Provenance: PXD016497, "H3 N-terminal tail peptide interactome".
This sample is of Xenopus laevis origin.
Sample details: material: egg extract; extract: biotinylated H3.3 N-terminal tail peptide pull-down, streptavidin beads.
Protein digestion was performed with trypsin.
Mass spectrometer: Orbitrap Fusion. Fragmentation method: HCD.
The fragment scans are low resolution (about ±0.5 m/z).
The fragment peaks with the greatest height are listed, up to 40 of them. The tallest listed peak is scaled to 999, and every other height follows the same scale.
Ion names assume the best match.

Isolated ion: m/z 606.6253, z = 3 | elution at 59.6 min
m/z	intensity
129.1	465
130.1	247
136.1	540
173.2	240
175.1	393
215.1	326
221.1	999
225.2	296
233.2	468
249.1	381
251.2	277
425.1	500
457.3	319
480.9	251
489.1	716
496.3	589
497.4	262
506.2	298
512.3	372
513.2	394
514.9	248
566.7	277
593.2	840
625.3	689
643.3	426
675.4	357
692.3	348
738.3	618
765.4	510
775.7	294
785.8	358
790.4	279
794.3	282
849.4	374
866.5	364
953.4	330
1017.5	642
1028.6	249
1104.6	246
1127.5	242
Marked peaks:
175.1 y1
425.1 y3
496.3 y4
625.3 y5
738.3 y6
866.5 y7
513.2 b5-NH3
136.1 imm Y
497.4 y4 isotope
Suggested sequence: QGTQDYMQQLEAHLR
Probability: 99%
Modified residues: none
Chemical formula: C76H120N24O26S
Error: +0.8 ppm
Intensity explained: 27%
Observed mass: 1816.854 Da